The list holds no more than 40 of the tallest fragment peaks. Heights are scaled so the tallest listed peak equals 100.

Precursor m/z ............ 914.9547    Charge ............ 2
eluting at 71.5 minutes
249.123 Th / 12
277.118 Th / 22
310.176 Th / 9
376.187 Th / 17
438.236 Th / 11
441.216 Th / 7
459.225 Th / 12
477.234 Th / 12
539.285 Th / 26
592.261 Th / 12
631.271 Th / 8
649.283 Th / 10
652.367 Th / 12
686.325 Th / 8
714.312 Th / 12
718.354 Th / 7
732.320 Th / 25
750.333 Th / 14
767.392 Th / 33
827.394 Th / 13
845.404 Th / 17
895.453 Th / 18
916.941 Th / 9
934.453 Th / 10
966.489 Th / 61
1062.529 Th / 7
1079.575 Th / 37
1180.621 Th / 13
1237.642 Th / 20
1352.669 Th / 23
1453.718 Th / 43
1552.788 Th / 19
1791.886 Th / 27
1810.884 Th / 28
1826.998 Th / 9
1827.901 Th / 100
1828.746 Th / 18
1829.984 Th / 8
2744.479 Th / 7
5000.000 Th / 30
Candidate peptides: {"EFVTDGTLAQDLTQYK": 0.99}
Theoretical neutral mass: 1827.8891 Da
Precursor error: +3.2 ppm
Matched intensity: 64%
Bonds covered: 13 of 15
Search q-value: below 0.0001
Residues whose order the peaks leave open: E1-F2, Y15-K16
Peak labels:
* 966.489 = y8
* 1453.718 = y13
* 1079.575 = y9
* 767.392 = y6
* 539.285 = y4
* 732.320 = b7-H2O
* 1352.669 = y12
* 277.118 = b2
* 1237.642 = y11
* 1552.788 = y14
* 895.453 = y7
* 376.187 = b3
* 845.404 = b8-H2O
* 750.333 = b7
* 1180.621 = y10
* 459.225 = b4-H2O
* 477.234 = b4
* 592.261 = b5
* 652.367 = y5
* 249.123 = a2
* 438.236 = y3
* 649.283 = b6
* 934.453 = b9
* 310.176 = y2
* 631.271 = b6-H2O
* 718.354 = y13-H2O 2+

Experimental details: In terms of species, the sample is from Adineta vaga. Protease used: trypsin. Mass spectrometer: timsTOF Pro.